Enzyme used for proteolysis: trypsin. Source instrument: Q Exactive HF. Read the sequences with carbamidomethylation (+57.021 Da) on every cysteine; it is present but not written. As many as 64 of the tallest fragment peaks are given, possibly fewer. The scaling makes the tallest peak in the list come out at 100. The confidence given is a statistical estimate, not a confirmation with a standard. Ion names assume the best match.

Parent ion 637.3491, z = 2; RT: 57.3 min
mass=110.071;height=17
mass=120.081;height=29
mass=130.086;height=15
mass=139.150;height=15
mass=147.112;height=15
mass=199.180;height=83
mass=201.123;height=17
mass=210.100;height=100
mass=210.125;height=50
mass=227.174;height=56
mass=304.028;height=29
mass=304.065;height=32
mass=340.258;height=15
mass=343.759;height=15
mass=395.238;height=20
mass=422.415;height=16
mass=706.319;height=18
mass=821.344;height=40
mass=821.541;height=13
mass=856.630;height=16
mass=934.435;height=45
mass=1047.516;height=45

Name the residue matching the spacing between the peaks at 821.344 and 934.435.
A residue mass of 113.084, that of leucine or isoleucine (L/I), matches the observed gap of 113.091.

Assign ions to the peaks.
147.112: y1+ +K, 706.319: y6+, 821.344: y7+ +D, 934.435: y8+ +L, 1047.516: y9+ +L, 227.174: b2+ +IL, 340.258: b3+ +L, 130.086: y1-NH3+, 199.180: a2+

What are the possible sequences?
ILLLDSDEVEK
Estimated confidence: 99%
Other possibilities: none